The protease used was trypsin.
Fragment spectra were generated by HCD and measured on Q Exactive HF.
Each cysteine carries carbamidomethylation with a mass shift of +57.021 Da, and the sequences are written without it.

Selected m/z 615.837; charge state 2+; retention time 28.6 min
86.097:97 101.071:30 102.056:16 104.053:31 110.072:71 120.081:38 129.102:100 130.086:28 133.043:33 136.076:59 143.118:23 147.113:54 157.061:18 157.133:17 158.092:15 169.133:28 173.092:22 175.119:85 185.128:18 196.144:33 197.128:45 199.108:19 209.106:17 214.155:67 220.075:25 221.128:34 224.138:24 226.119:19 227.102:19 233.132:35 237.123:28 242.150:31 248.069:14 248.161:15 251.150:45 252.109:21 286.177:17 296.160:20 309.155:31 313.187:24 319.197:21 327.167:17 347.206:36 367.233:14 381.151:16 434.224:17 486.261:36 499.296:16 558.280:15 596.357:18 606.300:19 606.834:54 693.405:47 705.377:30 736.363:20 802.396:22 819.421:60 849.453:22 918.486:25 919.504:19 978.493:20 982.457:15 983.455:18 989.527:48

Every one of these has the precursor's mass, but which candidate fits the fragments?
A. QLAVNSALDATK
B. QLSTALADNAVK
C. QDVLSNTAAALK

Candidate A: QLAVNSALDATK. Number of matched b and y ions: 10 for A, 3 for B and 1 for C.

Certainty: secure
Identified fragments: 86.097 -> L/I immonium, 101.071 -> a1, 129.102 -> y1-H2O, 130.086 -> y1-NH3, 147.113 -> y1, 214.155 -> a2, 224.138 -> b2-H2O, 242.150 -> b2, 248.161 -> y2, 296.160 -> b3-NH3, 313.187 -> b3, 319.197 -> y3, 434.224 -> y4, 486.261 -> y10-H2O^2, 606.834 -> precursor-H2O^2, 705.377 -> y7, 802.396 -> y8-NH3, 819.421 -> y8, 918.486 -> y9, 989.527 -> y10